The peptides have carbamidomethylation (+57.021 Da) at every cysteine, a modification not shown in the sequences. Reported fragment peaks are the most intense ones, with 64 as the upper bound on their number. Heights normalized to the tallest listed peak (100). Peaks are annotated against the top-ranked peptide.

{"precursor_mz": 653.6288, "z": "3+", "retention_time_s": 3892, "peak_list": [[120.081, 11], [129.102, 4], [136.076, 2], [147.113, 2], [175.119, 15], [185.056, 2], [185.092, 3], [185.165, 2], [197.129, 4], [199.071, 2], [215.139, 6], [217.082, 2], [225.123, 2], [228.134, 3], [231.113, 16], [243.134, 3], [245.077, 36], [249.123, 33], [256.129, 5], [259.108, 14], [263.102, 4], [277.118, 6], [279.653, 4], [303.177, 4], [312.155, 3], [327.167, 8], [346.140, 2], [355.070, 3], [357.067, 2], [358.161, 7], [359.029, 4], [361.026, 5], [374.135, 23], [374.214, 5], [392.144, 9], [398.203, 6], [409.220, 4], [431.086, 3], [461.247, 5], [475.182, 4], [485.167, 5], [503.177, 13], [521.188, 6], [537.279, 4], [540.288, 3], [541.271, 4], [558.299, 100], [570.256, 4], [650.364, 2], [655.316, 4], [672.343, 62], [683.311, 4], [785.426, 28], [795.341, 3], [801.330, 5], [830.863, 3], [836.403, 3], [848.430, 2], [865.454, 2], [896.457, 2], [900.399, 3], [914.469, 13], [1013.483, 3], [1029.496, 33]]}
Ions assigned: {"175.119": "y1", "801.330": "y6", "900.399": "y7", "1013.483": "y8", "243.134": "b2", "225.123": "b2-H2O", "215.139": "a2"}
Interpretation: ELNDM[+15.9949]QAQLVEECAHR
Confidence: fairly confident, 90%
Other possibilities: nothing close
PTMs: oxidation on M5
Monoisotopic mass: 1957.8622 Da
Precursor mass error: +1.2 ppm
Cleavages seen: 5 of 15
Another precursor seems to contribute: EFDELNPSAQR, 2+, precursor 653.31. Ions: b2 277.118, y2 303.177, y3 374.214, b3 392.144, y4 461.247, b4 521.188, y5 558.299, y6 672.343, y7 785.426, y8 914.469, y9 1029.496

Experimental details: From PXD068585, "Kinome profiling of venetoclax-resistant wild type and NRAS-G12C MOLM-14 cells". The sample under study is from Homo sapiens. The study asks how acute myeloid leukemia cells become resistant to venetoclax and gilteritinib, with RAS pathway stimulation as the suspected cause. Kinome profiling by multiplexed kinase inhibitor bead enrichment compared MOLM-14 cells with wild type or G12C-mutant NRAS, either treatment-naive or venetoclax resistant. Sample conditions: strain: MOLM-14; material: cells; genotype: NRAS G12C; extract: multiplexed kinase inhibitor bead enrichment. Cleaved with trypsin. Instrument and fragmentation method: Q Exactive HF, HCD.